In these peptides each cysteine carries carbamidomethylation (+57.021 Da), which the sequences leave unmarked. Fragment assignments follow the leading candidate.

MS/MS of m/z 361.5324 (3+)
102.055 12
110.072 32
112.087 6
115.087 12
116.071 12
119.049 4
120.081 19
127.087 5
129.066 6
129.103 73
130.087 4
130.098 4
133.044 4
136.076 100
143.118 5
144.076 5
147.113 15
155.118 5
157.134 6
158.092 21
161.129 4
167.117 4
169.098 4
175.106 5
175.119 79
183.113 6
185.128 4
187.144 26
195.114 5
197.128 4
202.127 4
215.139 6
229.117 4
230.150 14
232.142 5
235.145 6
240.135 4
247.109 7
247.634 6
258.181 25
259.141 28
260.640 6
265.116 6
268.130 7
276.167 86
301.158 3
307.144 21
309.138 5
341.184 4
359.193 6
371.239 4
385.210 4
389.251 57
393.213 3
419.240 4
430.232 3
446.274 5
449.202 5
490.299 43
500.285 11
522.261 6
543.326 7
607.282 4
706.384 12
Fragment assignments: 136.076 imm(Y), 276.167 y2, 175.119 y1, 389.251 y3, 490.299 y4, 259.141 y2-NH3, 187.144 internal TL-CO, 158.092 y1-NH3, 230.150 b2, 102.055 imm(E), 706.384 y6-H2O, 543.326 y5-H2O, 522.261 b4, 112.087 imm(R-NH3), 215.139 internal TL, 359.193 b3, 371.239 y3-H2O, 197.128 internal TL-H2O, 341.184 b3-H2O
Ranking:
#1 TKEYATLTR [near certain, 99%]
Elemental formula: C47H79N13O16; Mass error: -1.3 ppm; Backbone bonds with an ion: 7 of 8; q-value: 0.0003; Protein match: Sterol 24-C-methyltransferase erg-4 (erg-4, Q9P3R1); Position in protein: 72-80; Organism: Neurospora crassa; Order taken from the database: T1-K2

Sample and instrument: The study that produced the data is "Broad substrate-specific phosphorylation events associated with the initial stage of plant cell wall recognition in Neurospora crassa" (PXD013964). Source species: Neurospora crassa. The sample: strain: FGSC 2489; genotype: wild type; medium: Vogel's salts, pre-grown on 2% sucrose; treatment: D-galacturonic acid + L-rhamnose; dose: 1 mM each; time: 2 minute. The sample was digested using trypsin. The instrument was Q Exactive.